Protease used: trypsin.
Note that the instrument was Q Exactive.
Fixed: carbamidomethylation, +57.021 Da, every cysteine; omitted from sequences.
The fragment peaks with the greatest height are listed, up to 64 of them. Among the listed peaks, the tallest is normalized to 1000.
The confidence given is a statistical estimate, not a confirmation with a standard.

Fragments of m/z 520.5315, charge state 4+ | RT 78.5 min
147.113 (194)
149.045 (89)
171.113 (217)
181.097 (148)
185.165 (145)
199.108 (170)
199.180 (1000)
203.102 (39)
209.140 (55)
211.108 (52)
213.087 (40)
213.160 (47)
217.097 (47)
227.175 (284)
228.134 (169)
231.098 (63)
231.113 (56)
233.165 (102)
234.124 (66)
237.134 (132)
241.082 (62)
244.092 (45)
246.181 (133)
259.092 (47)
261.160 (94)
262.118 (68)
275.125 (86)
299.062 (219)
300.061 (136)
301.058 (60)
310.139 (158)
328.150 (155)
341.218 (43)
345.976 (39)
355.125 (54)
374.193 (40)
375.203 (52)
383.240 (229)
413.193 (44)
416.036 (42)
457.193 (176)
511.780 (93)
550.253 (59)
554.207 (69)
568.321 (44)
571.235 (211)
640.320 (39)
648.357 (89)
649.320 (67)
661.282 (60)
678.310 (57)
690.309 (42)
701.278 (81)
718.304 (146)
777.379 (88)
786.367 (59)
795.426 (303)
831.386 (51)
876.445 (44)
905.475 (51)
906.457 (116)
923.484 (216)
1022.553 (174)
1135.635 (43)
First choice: ILPTEENFLVQFQHHVK (prob. 99%)
Modified residues: none
Elemental formula: C97H147N25O26
Bonds covered: 9 of 16
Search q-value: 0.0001
Neutral mass: 2078.097 Da
Residues the ladder does not order: P3-F8, Q13-H14
Marked peaks:
147.113 (194) (y(1))
149.045 (89) (?)
171.113 (217) (?)
181.097 (148) (?)
185.165 (145) (?)
199.108 (170) (?)
199.180 (1000) (a(2))
203.102 (39) (?)
209.140 (55) (?)
211.108 (52) (?)
213.087 (40) (?)
213.160 (47) (?)
217.097 (47) (?)
227.175 (284) (b(2))
228.134 (169) (?)
231.098 (63) (?)
231.113 (56) (?)
233.165 (102) (?)
234.124 (66) (?)
237.134 (132) (?)
241.082 (62) (?)
244.092 (45) (?)
246.181 (133) (y(2))
259.092 (47) (?)
261.160 (94) (?)
262.118 (68) (?)
275.125 (86) (?)
299.062 (219) (?)
300.061 (136) (?)
301.058 (60) (?)
310.139 (158) (internal-PTE-H2O)
328.150 (155) (internal-PTE)
341.218 (43) (internal-LVQ)
345.976 (39) (?)
355.125 (54) (?)
374.193 (40) (internal-HHV)
375.203 (52) (internal-NFL)
383.240 (229) (y(3))
413.193 (44) (internal-FQH)
416.036 (42) (?)
457.193 (176) (internal-PTEE)
511.780 (93) (y(8)++)
550.253 (59) (internal-FQHH)
554.207 (69) (?)
568.321 (44) (y(9)++)
571.235 (211) (internal-PTEEN)
640.320 (39) (?)
648.357 (89) (y(5))
649.320 (67) (?)
661.282 (60) (?)
678.310 (57) (?)
690.309 (42) (?)
701.278 (81) (?)
718.304 (146) (internal-PTEENF)
777.379 (88) (?)
786.367 (59) (?)
795.426 (303) (y(6))
831.386 (51) (?)
876.445 (44) (?)
905.475 (51) (?)
906.457 (116) (y(7)-NH3)
923.484 (216) (y(7))
1022.553 (174) (y(8))
1135.635 (43) (y(9))